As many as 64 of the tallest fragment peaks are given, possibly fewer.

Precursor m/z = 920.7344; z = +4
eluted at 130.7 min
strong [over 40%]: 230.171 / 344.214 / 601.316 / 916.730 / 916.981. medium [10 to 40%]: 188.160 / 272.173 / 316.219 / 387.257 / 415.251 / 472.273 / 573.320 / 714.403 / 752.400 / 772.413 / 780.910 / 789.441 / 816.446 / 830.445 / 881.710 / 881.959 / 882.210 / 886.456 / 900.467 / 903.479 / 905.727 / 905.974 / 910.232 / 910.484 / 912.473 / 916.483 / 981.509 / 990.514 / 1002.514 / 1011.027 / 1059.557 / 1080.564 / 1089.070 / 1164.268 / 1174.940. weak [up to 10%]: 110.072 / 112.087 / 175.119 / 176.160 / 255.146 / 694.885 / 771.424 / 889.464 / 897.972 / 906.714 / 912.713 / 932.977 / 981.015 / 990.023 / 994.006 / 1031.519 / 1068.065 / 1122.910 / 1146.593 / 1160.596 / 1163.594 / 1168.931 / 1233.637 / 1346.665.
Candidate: (tmt)-NAGEIGEMK(tmt)DGVPEGTQLQAHRNPTYRPR [confident, 99%]
Chemical formula: C151[13C]8H257N47[15N]2O49S
Error: +0.8 ppm
Measured neutral mass: 3678.908 Da
Ions assigned: {"immonium H": 110.07, "immonium R-NH3": 112.09, "y(1)": 175.12, "whole tag": 230.17, "y(2)-NH3": 255.15, "y(2)": 272.17, "a(1)": 316.22, "b(1)": 344.21, "a(2)": 387.26, "b(2)": 415.25, "b(3)": 472.27, "a(4)": 573.32, "b(4)": 601.32, "b(9)(2+)": 694.89, "b(5)": 714.40, "b(10)(2+)": 752.40, "b(6)": 771.42, "y(6)-NH3": 772.41, "b(11)(2+)": 780.91, "y(6)": 789.44, "b(12)(2+)": 830.45, "y(7)-NH3": 886.46, "y(15)-NH3(2+)": 889.46, "y(15)(2+)": 897.97, "b(7)": 900.47, "y(7)": 903.48, "precursor-NH3(4+)": 916.48, "precursor-NH3(4+) 13C": 916.73, "precursor-NH3(4+) 13C2": 916.98, "y(17)-NH3(2+)": 1002.51, "y(17)(2+)": 1011.03, "y(19)-NH3(2+)": 1080.56, "y(19)(2+)": 1089.07, "y(20)(2+)": 1146.59, "b(20)-H2O(2+)": 1233.64}

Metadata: Taxon: Mus musculus. The study asks how a stem-loop in the 5' UTR of mouse Hoxa9 mRNA recruits ribosomes through rRNA expansion segment ES9S. RNA-protein complexes were pulled down with 4xS1m-aptamer fusion RNAs (Hoxa9 elements P3 and P4 in C3H/10T1/2 cell lysate; Hoxa9 IRES180 and an unrelated viral IRES in E11.5 embryo lysate) against an aptamer-only control, and quantified by TMT 6plex. Experimental condition: strain: C3H/10T1/2; material: cell lysate; extract: 4xS1m aptamer RNA pulldown, RNase A eluate. The protease here was trypsin. Measured on LTQ Orbitrap Elite (HCD).